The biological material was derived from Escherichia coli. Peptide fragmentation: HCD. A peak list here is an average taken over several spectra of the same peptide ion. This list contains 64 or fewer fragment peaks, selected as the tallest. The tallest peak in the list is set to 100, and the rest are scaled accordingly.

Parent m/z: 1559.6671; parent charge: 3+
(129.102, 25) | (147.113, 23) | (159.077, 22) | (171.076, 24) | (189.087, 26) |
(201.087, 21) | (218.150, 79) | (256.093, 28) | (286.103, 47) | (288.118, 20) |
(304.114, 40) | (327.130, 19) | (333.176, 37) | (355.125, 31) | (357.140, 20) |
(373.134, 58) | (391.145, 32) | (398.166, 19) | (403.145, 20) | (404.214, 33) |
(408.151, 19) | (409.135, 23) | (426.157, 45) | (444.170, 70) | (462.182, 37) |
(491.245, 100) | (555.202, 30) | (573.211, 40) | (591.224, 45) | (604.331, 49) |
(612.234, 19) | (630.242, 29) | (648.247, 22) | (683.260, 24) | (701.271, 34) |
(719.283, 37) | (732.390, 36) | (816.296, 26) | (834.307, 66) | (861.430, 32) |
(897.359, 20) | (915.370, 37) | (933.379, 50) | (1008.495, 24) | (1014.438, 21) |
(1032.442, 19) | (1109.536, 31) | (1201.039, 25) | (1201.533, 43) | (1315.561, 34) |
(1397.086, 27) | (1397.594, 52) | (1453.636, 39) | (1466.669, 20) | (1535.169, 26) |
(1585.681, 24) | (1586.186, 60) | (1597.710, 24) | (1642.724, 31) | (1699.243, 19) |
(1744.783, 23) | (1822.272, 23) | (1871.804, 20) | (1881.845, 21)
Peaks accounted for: y1-H2O = 129.10 | y1 = 147.11 | internal-SA = 159.08 | b2-H2O = 171.08 | b2 = 189.09 | internal-AE = 201.09 | y2 = 218.15 | b3-H2O = 286.10 | internal-SAE = 288.12 | b3 = 304.11 | y3 = 333.18 | b4-H2O = 373.13 | b4 = 391.15 | internal-DSAE = 403.15 | y4 = 404.21 | b5-H2O = 444.17 | b5 = 462.18 | y5 = 491.25 | b6-H2O = 573.21 | b6 = 591.22 | y6 = 604.33 | b7-H2O = 630.24 | b7 = 648.25 | b8-H2O = 701.27 | b8 = 719.28 | y7 = 732.39 | b9-H2O = 816.30 | b9 = 834.31 | y8 = 861.43 | b10-H2O = 915.37 | b10 = 933.38 | y9 = 1008.50 | b11-H2O = 1014.44 | b11 = 1032.44 | y10 = 1109.54 | y20++ = 1201.04 | y20++ iso1 = 1201.53 | y23++ = 1397.59 | y13 = 1466.67 | y26++ = 1586.19 | y14 = 1597.71 | y27++ = 1642.72 | y15 = 1744.78 | y16 = 1881.85
Interpretation: STDSAEGADVVDMN[+0.9840]LTYLYN[+0.9840]DGEFWHFMNNETFEQLSADAK, probability 99%
Chemical formula: C204H290N48O75S2 | Theoretical neutral mass: 4675.9796 Da | Bond coverage: 28 of 40 | Protein match: Elongation factor P (efp, P0A6N4) | Species: Escherichia coli | Order taken from the database: S1-T2, D12-N14, T16-L18, Y19-D21, G22-W25, N29-E31